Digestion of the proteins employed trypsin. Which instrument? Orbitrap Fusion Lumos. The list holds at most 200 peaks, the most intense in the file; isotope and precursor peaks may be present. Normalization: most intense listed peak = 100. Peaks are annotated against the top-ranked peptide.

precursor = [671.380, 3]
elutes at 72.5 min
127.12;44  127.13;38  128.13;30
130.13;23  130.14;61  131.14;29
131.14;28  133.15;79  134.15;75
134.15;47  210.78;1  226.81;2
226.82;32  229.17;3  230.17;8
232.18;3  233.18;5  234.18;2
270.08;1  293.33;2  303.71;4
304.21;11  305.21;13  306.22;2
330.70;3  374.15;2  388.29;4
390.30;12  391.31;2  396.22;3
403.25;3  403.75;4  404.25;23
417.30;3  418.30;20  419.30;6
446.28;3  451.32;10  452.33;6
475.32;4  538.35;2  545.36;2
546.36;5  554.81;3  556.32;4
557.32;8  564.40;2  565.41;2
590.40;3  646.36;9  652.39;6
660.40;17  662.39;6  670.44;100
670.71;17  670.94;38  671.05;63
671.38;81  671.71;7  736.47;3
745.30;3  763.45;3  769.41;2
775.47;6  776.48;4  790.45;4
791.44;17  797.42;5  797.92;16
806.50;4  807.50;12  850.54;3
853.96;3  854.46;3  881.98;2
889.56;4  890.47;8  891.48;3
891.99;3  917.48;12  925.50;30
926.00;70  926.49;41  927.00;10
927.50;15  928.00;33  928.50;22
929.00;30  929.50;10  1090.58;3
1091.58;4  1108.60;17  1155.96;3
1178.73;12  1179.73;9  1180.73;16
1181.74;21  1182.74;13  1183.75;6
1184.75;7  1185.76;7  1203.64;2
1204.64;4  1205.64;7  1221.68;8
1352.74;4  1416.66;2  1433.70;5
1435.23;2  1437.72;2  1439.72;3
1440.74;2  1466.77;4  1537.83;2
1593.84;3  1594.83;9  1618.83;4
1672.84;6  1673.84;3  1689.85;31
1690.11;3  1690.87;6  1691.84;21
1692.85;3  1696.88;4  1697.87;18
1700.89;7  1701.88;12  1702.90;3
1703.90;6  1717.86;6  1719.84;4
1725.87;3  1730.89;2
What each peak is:
671.38,prec^3
133.15,reporter
134.15,reporter
130.14,reporter
134.15,reporter
127.12,reporter
127.13,reporter
128.13,reporter
131.14,reporter
131.14,reporter
404.25,y4^2
130.13,reporter
418.30,b1
660.40,b4
1108.60,y6
791.44,b5
797.92,y11^2
305.21,intact tag
807.50,y4
390.30,a1
304.21,y2^2
1594.83,y11
1221.68,y7
671.71,prec^3 M+1
1205.64,b8
419.30,b1 M+1
546.36,b3
1352.74,y8
475.32,b2
1466.77,y9
1091.58,y6-17
1090.58,b7
763.45,a5
590.40,y2-17
554.81,y6^2
736.47,y3
374.15,internal GANM
1537.83,y10
391.31,a1 M+1
769.41,y10^2
306.22,intact tag M+1
Top candidate: [+304.2071]-IGANMIWDAEK[+304.2071]R (99%)
Share of listed intensity explained: 45%
Bonds covered: 10 of 11
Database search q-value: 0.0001